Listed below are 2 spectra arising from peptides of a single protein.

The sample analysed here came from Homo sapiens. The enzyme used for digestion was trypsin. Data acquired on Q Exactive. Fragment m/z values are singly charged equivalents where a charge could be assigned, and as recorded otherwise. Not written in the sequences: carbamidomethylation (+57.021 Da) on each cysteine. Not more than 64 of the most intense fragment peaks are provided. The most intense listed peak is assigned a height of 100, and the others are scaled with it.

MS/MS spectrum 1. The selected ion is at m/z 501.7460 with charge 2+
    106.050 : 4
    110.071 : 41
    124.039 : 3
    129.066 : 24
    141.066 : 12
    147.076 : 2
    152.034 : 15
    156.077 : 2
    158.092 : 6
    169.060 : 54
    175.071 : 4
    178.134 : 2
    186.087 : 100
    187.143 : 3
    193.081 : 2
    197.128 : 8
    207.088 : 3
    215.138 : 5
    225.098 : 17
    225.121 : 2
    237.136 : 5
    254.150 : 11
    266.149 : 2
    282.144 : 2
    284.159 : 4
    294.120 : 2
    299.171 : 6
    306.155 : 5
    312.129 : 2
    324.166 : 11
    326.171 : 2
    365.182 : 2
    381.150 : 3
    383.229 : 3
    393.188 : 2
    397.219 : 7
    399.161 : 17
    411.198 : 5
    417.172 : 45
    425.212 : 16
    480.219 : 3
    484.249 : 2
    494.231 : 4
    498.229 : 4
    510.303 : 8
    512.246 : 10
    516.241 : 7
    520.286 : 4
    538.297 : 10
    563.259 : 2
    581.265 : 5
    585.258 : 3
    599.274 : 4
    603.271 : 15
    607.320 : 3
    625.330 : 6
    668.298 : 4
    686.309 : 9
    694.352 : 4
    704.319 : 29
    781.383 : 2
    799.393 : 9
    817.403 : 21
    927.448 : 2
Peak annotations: 106.050 (y1), 110.071 (imm(H)), 158.092 (a2), 169.060 (b2-NH3), 175.071 (y2-H2O), 186.087 (b2), 187.143 (internal LT-CO), 193.081 (y2), 197.128 (internal LT-H2O), 207.088 (internal HS-H2O), 215.138 (internal LT), 225.098 (internal HS), 237.136 (internal VH), 282.144 (b3-NH3), 294.120 (internal HSS-H2O), 299.171 (b3), 306.155 (internal SVH-H2O), 312.129 (internal HSS), 324.166 (internal SVH), 399.161 (y4-H2O), 411.198 (internal SVHS), 417.172 (y4), 425.212 (internal TSVH), 498.229 (y5-H2O), 516.241 (y5), 585.258 (y6-H2O), 603.271 (y6), 686.309 (y7-H2O), 704.319 (y7), 799.393 (y8-H2O), 817.403 (y8), 927.448 (y9-H2O)
Call: GQLTSVHSSS (prob. 99%)

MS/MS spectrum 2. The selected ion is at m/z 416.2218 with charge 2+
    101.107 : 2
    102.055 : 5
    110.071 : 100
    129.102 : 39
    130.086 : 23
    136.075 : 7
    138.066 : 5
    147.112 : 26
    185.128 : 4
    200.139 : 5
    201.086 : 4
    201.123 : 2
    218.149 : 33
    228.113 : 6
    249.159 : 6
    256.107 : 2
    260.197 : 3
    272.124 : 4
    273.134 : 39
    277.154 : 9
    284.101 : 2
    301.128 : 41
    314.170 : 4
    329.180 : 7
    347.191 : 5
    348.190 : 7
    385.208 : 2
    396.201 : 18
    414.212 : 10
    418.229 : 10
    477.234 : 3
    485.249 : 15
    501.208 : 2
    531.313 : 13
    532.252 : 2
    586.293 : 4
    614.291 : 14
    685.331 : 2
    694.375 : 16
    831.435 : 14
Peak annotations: 101.107 (imm(K)), 102.055 (imm(E)), 110.071 (imm(H)), 129.102 (y1-H2O), 130.086 (y1-NH3), 136.075 (imm(Y)), 147.112 (y1), 185.128 (internal LA), 200.139 (y2-H2O), 201.086 (internal AE), 201.123 (y2-NH3), 218.149 (y2), 249.159 (internal YL-CO), 272.124 (internal AEA), 273.134 (a2), 277.154 (internal YL), 301.128 (b2), 314.170 (internal LAE), 329.180 (y3-H2O), 347.191 (y3), 348.190 (internal YLA), 385.208 (internal LAEA), 396.201 (b3-H2O), 414.212 (b3), 418.229 (y4), 477.234 (internal YLAE), 485.249 (b4), 531.313 (y5), 586.293 (a5), 614.291 (b5), 685.331 (b6), 694.375 (y6), 831.435 (p)
Call: HYLAEAK (prob. 99%)

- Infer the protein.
  Choline/ethanolamine kinase (CHKB, Q9Y259).

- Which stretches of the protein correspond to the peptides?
  HYLAEAK (315-321), GQLTSVHSSS (386-395).

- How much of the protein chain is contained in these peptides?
  17 of 395 residues (4%).